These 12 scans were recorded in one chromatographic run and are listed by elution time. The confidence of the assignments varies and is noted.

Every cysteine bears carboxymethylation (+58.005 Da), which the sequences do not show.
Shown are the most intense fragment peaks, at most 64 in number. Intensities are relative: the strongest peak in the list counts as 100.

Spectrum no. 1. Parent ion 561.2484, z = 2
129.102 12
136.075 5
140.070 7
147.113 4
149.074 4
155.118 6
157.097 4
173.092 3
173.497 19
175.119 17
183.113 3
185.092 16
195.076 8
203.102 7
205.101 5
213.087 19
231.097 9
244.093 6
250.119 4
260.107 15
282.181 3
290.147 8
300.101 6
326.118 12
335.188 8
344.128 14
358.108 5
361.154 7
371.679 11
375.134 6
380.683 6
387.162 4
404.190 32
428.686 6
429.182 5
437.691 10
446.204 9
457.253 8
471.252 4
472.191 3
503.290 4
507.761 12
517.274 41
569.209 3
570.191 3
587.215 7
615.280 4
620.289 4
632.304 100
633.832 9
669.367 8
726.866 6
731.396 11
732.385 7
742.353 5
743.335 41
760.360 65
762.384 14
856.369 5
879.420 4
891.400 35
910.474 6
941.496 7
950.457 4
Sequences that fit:
#1 ETMQDLNDR: very high, 99%
Error: +0.3 ppm | Protein: Keratin 18 (KRT18, A0A5G2RBD3) | Location: 75-83 | Stretches of unproven order: E1-T2
Fragment ions:
- 632.304: y5
- 760.360: y6
- 743.335: y6-NH3
- 517.274: y4
- 891.400: y7
- 404.190: y3
- 213.087: b2-H2O
- 175.119: y1
- 260.107: internal-MQ
- 344.128: b3-H2O
- 371.679: y6-H2O(2+)
- 437.691: y7-NH3(2+)
- 231.097: b2
- 446.204: y7(2+)
- 290.147: y2
- 587.215: b5-H2O
- 361.154: internal-TMQ
- 203.102: a2
- 380.683: y6(2+)
- 244.093: internal-QD
- 375.134: internal-MQD
- 742.353: y6-H2O
- 615.280: y5-NH3
- 387.162: y3-NH3
- 472.191: b4-H2O

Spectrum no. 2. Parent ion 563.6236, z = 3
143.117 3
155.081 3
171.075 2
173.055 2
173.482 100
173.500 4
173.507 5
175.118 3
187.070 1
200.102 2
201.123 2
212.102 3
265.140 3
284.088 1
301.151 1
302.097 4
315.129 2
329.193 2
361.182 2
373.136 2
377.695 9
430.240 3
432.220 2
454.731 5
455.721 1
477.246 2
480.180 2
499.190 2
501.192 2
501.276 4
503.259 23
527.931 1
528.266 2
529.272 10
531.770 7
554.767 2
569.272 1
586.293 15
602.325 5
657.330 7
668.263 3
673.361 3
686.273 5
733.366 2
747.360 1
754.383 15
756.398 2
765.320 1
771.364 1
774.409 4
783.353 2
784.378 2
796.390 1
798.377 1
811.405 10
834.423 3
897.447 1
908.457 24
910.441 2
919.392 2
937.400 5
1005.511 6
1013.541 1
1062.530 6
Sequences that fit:
#1 ASAAGTAQGTVTATATPGR: high, 90%
Error: +0.0 ppm | Stretches of unproven order: A1-A4, G5-V11, P17-G18
Fragment ions:
- 602.325: y6
- 774.409: y8
- 501.276: y5
- 175.118: y1
- 430.240: y4
- 673.361: y7
- 212.102: b3-H2O
- 329.193: y3
- 756.398: y8-H2O
- 301.151: b4
- 897.447: b11-H2O
- 1013.541: y11-H2O
- 798.377: b10-H2O

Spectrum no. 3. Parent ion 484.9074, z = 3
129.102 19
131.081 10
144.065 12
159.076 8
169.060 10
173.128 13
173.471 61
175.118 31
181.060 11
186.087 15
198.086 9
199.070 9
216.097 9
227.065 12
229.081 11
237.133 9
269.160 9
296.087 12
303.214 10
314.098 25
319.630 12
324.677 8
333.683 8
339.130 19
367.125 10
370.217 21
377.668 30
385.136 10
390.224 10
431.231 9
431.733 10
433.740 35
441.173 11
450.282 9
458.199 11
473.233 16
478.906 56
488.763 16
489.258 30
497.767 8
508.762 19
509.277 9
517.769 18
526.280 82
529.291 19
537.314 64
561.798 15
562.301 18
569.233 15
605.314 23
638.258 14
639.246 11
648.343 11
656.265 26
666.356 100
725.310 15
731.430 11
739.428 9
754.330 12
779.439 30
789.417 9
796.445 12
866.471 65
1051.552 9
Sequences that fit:
#1 QDSAGQSLESFKR: very high, 99%
Error: -0.1 ppm | Stretches of unproven order: Q1-D2
Fragment ions:
- 666.356: y5
- 526.280: y9(2+)
- 866.471: y7
- 537.314: y4
- 478.906: precursor-H2O(3+)
- 433.740: y7(2+)
- 175.118: y1
- 489.258: y8-NH3(2+)
- 779.439: y6
- 656.265: b7-H2O
- 314.098: b3-NH3
- 605.314: y11(2+)
- 562.301: y10(2+) M+1
- 517.769: y9-NH3(2+)
- 488.763: y8-H2O(2+)
- 561.798: y10(2+)
- 186.087: internal-GQ
- 569.233: b6-H2O
- 227.065: b2-NH3
- 648.343: y5-H2O
- 441.173: b5-H2O
- 390.224: y6(2+)
- 303.214: y2
- 131.081: internal-SA-CO
- 385.136: b4-NH3
- 216.097: a2
- 269.160: y4(2+)
- 1051.552: y9
- 450.282: y3
- 159.076: internal-SA
- 333.683: y5(2+)
- 324.677: y5-H2O(2+)
- 497.767: y8(2+)

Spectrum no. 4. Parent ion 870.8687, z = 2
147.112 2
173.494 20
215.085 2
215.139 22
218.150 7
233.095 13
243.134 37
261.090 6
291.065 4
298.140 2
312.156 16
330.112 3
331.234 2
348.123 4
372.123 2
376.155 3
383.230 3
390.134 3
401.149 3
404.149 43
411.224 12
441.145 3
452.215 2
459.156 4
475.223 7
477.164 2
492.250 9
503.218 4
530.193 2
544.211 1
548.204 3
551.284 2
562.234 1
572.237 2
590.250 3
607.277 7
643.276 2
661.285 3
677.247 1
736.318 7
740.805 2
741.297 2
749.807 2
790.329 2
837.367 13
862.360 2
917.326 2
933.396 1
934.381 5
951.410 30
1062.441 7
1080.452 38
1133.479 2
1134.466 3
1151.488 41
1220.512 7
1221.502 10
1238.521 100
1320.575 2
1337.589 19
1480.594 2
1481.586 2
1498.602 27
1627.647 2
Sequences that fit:
#1 IECVSAENTEDCIAK: very high, 99%
Error: -0.1 ppm | Stretches of unproven order: none
Fragment ions:
- 1238.521: y11
- 404.149: b3
- 1151.488: y10
- 1080.452: y9
- 243.134: b2
- 951.410: y8
- 1498.602: y13
- 215.139: a2
- 1337.589: y12
- 233.095: internal-CV-CO
- 837.367: y7
- 1221.502: y11-NH3
- 492.250: y4
- 607.277: y5
- 736.318: y6
- 218.150: y2
- 1220.512: y11-H2O
- 475.223: y4-NH3
- 1062.441: y9-H2O
- 261.090: internal-CV
- 934.381: y8-NH3
- 348.123: internal-CVS
- 503.218: b4
- 291.065: internal-EC
- 390.134: internal-ECV
- 330.112: internal-CVS-H2O
- 1134.466: b10
- 376.155: a3
- 590.250: b5
- 661.285: b6
- 1627.647: y14
- 147.112: y1
- 1481.586: y13-NH3
- 331.234: y3
- 372.123: internal-ECV-H2O
- 790.329: b7
- 741.297: y13-NH3(2+)
- 1480.594: y13-H2O
- 643.276: b6-H2O
- 862.360: precursor-NH3(2+)
- 572.237: b5-H2O
- 1133.479: y10-H2O
- 477.164: internal-ECVS
- 740.805: y13-H2O(2+)
- 749.807: y13(2+)
- 933.396: y8-H2O

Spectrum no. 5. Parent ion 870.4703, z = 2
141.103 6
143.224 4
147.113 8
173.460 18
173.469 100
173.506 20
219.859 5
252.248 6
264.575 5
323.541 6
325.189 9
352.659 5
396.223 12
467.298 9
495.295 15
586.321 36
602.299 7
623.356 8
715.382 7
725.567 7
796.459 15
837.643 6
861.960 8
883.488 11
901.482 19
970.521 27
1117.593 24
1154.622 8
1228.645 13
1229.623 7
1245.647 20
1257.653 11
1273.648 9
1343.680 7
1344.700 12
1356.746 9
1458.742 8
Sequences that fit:
#1 APLNVQFSSPLPGDAVK: very high, 99%
Error: +0.4 ppm | Stretches of unproven order: A1-L3, P10-L11, P12-V16
Fragment ions:
- 586.321: y6
- 970.521: y10
- 1117.593: y11
- 1245.647: y12
- 495.295: b5
- 796.459: y8
- 1344.700: y13
- 396.223: b4
- 883.488: y9
- 467.298: a5
- 325.189: internal-PLN
- 1458.742: y14
- 861.960: precursor-NH3(2+)
- 623.356: b6
- 1154.622: b11
- 147.113: y1
- 141.103: a2

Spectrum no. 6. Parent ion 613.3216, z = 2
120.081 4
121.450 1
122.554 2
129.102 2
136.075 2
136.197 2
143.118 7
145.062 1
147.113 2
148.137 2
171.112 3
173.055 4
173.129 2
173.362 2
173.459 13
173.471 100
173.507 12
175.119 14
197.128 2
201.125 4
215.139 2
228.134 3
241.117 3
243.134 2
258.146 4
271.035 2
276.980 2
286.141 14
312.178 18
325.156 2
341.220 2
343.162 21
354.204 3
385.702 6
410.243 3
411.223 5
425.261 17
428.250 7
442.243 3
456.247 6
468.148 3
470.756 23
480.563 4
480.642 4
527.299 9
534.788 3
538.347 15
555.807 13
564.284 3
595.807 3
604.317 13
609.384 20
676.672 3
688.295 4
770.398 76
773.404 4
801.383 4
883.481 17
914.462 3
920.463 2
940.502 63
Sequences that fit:
#1 DGLGLCALIHR: very high, 99%
Error: +0.1 ppm | Protein: Actinin alpha 2 (ACTN2, A0A8D1QD64) | Location: 182-192 | Stretches of unproven order: none
Fragment ions:
- 770.398: y6
- 940.502: y8
- 470.756: y8(2+)
- 343.162: b4
- 609.384: y5
- 312.178: y2
- 883.481: y7
- 425.261: y3
- 538.347: y4
- 286.141: b3
- 175.119: y1
- 555.807: y10(2+)
- 604.317: precursor-H2O(2+)
- 527.299: y9(2+)
- 428.250: a5
- 143.118: internal-GL-CO
- 456.247: b5
- 385.702: y6(2+)
- 801.383: b8
- 688.295: b7
- 258.146: a3
- 173.055: b2
- 442.243: y7(2+)
- 914.462: b9
- 171.112: internal-GL
- 228.134: internal-GLG
- 341.220: internal-GLGL
- 145.062: a2

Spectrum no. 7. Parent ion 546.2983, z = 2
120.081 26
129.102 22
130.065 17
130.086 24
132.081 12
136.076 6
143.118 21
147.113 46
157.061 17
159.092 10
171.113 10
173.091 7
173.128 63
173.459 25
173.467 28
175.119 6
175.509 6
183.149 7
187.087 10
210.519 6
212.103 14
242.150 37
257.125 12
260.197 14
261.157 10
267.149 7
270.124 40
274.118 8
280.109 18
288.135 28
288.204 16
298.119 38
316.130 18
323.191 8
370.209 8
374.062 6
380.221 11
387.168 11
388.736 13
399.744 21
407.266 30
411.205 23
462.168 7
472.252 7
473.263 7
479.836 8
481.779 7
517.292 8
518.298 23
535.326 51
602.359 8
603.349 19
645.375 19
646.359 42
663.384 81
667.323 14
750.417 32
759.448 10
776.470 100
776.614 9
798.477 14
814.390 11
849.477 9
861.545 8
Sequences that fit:
#1 EWLQQFIK: very high, 99%
Error: +0.8 ppm | Protein: Ethylmalonyl-CoA decarboxylase (ECHDC1, A0A4X1UC77) | Location: 246-253 | Stretches of unproven order: none
Fragment ions:
- 776.470: y6
- 663.384: y5
- 535.326: y4
- 147.113: y1
- 646.359: y5-NH3
- 298.119: b2-H2O
- 242.150: internal-LQ
- 407.266: y3
- 288.135: a2
- 120.081: F immonium
- 130.086: y1-NH3
- 518.298: y4-NH3
- 411.205: b3-H2O
- 129.102: y1-H2O
- 316.130: b2
- 667.323: b5-H2O
- 260.197: y2
- 388.736: y6(2+)
- 257.125: internal-QQ
- 814.390: b6-H2O
- 380.221: y6-NH3(2+)
- 159.092: W immonium
- 759.448: y6-NH3
- 370.209: internal-LQQ
- 481.779: y7(2+)
- 473.263: y7-NH3(2+)

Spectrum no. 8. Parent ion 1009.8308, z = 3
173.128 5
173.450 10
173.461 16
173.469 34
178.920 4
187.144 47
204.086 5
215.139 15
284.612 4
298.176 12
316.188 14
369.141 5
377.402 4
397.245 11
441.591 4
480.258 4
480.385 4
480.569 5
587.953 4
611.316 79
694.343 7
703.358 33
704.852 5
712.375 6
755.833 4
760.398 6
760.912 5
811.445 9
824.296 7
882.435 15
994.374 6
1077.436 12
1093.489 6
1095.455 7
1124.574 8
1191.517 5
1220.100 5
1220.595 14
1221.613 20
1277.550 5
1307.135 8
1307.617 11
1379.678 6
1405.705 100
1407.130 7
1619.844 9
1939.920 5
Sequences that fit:
#1 TITVSTDDFEEAVTIPSPPTDVHASEIR: high, 90%
Error: -0.5 ppm | Stretches of unproven order: T1-I2, S5-V13, T14-I15, P16-S17, P19-D21, H23-R28
Fragment ions:
- 1405.705: y13
- 611.316: y11(2+)
- 187.144: a2
- 703.358: y13(2+)
- 1221.613: y11
- 215.139: b2
- 316.188: b3
- 298.176: b3-H2O
- 397.245: b4-H2O
- 1619.844: y15
- 811.445: y7
- 1307.135: y24(2+)
- 1124.574: y10
- 712.375: y6

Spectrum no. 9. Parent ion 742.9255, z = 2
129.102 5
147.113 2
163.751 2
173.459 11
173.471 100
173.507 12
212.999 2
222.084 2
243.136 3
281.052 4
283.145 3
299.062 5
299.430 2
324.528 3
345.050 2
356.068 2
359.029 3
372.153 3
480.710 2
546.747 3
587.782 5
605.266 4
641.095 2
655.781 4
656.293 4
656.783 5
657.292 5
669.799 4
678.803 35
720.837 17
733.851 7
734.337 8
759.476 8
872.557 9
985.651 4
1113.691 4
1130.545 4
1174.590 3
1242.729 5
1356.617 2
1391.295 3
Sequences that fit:
#1 NQEQLLTLASVLR: high, 90%
Error: +0.4 ppm | Stretches of unproven order: N1-Q2, T7-R13
Fragment ions:
- 872.557: y8
- 759.476: y7
- 1242.729: y11
- 985.651: y9
- 1113.691: y10
- 372.153: b3

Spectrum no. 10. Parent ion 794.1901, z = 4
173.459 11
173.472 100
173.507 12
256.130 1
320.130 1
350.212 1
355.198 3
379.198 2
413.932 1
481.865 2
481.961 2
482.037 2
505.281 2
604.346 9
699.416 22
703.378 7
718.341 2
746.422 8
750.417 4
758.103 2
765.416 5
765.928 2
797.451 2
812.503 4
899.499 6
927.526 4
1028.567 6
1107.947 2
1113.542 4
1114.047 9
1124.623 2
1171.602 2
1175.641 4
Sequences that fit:
#1 AAPPPAAAVPPPSPGVAPVPTGVFTDIPISNIR: high, 90%
Error: +0.9 ppm | Protein: Acetyltransferase component of pyruvate dehydrogenase complex (DLAT, A0A5G2R3I6) | Location: 417-449 | Stretches of unproven order: A1-A6, A7-V9, P10-S13, P14-V19, P20-V23, P28-R33
Fragment ions:
- 699.416: y6
- 746.422: b9
- 1028.567: y9
- 765.416: y14(2+)
- 1175.641: y10
- 812.503: y7
- 927.526: y8
- 355.198: internal-VPTG
- 1124.623: b13
- 505.281: b6
- 379.198: internal-PPPS
- 350.212: y6(2+)
- 256.130: internal-PTG

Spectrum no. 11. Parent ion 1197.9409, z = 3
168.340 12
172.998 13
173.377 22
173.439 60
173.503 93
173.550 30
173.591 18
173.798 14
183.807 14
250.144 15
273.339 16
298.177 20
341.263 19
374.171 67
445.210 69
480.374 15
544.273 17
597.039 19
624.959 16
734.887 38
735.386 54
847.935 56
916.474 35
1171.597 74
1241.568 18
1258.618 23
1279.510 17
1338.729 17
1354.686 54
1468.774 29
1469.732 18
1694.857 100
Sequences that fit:
#1 QVVSVVQDEEAGLPFEAVPEPLSPASPDSVTELR: low, 60%
Fragment ions:
- 1694.857: y16
- 1171.597: y11
- 445.210: internal-PFEA
- 374.171: internal-PFE
- 847.935: y16(2+)
- 1354.686: b13
- 735.386: y14(2+) M+1
- 734.887: y14(2+)
- 916.474: y8
- 1468.774: y14
- 1258.618: y12
- 298.177: internal-PLS
- 544.273: internal-PFEAV

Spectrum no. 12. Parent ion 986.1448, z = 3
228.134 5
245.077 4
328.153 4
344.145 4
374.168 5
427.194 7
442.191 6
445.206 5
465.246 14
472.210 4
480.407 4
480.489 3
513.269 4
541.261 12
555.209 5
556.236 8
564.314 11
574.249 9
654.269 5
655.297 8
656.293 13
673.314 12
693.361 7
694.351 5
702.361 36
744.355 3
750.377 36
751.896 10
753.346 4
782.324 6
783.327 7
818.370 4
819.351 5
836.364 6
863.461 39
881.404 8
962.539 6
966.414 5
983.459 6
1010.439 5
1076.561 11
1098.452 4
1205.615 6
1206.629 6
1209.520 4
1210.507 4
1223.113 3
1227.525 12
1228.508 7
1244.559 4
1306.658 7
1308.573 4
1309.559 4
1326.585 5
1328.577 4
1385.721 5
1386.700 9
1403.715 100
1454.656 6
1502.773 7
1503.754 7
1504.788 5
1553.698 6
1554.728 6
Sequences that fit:
#1 ASNTAEVYFDEVQVPTENVLGEVGGGFK: very high, 99%
Error: -0.4 ppm | Stretches of unproven order: A1-T4, G24-K28
Fragment ions:
- 1403.715: y14
- 863.461: y9
- 702.361: y14(2+)
- 750.377: y8
- 465.246: y5
- 656.293: b7-NH3
- 541.261: internal-PTENV
- 1227.525: b11
- 673.314: b7
- 1076.561: y11
- 564.314: y6
- 751.896: y15(2+)
- 1386.700: y14-NH3
- 574.249: b6
- 655.297: b7-H2O
- 556.236: b6-H2O
- 1502.773: y15
- 427.194: b5-H2O
- 693.361: y7
- 1306.658: y13
- 836.364: b8
- 962.539: y10
- 1553.698: b14
- 1454.656: b13
- 442.191: internal-PTEN
- 1205.615: y12
- 983.459: b9
- 228.134: internal-VQ
- 374.168: b4
- 819.351: b8-NH3
- 1326.585: b12
- 445.206: b5
- 966.414: b9-NH3
- 1385.721: y14-H2O
- 555.209: internal-YFDE
- 1309.559: b12-NH3
- 1209.520: b11-H2O
- 328.153: internal-PTE
- 1308.573: b12-H2O
- 344.145: internal-DEV
- 818.370: b8-H2O
- 245.077: internal-DE
- 1210.507: b11-NH3
- 1098.452: b10

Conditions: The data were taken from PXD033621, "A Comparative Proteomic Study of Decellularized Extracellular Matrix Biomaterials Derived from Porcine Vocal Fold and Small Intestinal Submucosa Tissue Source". Material from Sus scrofa was analysed. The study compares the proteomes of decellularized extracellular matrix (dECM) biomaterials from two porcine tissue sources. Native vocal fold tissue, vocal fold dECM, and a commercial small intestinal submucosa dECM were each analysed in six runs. Vocal fold dECM made by NaCl lysis, nuclease and isopropanol washes, then cryomilling. Lysates run as a single stacking gel band, reduced with DTT, alkylated with iodoacetic acid, trypsin digested. Nano-LC C18 3 h gradient, Orbitrap Fusion, HCD top speed. Digest: trypsin. The mass spectrometer used for acquisition was Orbitrap Fusion.